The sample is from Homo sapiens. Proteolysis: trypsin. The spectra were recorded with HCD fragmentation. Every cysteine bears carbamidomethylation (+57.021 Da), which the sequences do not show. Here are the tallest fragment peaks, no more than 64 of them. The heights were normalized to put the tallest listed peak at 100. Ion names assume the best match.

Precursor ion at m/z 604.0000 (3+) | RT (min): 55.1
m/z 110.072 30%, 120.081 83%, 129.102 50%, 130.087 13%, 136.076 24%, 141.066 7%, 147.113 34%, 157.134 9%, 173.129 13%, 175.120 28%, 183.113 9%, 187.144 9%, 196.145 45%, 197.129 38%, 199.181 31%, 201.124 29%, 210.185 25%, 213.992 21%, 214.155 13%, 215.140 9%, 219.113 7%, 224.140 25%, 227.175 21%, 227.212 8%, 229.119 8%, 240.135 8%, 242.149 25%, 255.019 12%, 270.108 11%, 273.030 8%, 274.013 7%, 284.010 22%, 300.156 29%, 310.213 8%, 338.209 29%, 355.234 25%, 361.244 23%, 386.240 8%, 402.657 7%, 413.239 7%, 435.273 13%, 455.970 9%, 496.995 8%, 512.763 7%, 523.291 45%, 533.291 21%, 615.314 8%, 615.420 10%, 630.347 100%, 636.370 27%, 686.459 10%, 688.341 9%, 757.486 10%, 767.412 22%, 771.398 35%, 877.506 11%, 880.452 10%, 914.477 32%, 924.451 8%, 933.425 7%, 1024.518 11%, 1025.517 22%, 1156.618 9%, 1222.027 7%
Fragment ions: y1+ +K (147.113), y3+ +TL (361.244), y5+ +GD (533.291), y6+ +P (630.347), y7+ +H (767.412), y8+ +F (914.477), b2+ +QL (242.149), b3+ +L (355.234), y1-H2O+ (129.102), y1-NH3+ (130.087), y9-H2O+ (1024.518), y9-NH3+ (1025.517), y9-H2O++ (512.763), b2-H2O+ (224.140), b3-NH3+ (338.209), b5-H2O+ (523.291), b6-H2O+ (636.370), b8-H2O+ (877.506), a2+ (214.155), internal TL-CO (187.144), internal TL-H2O (197.129), internal LL-CO (199.181), internal DI-CO (201.124), internal TL (215.140), internal LL (227.175), internal DI (229.119), internal PGD (270.108), internal LAD (300.156), internal LLAD (413.239), immonium H (110.072), immonium F (120.081)
Peptide: QLLADIIQFHPGDTLK with an M+1 precursor (highly likely) / QLLADIIQ[Deamidated]FHPGDTLK (less likely)
PTMs: none
Intensity explained: 66%
Backbone bonds with an ion: 8 of 15
Protein: Ras GTPase-activating-like protein IQGAP3 (IQGAP3, Q86VI3)
Position in protein: 1371-1386
Organism: Homo sapiens
Measured neutral mass: 1808.978 Da (M+1 peak)
Stretches of unproven order: Q1-L2, A4-Q8, G12-D13, T14-L15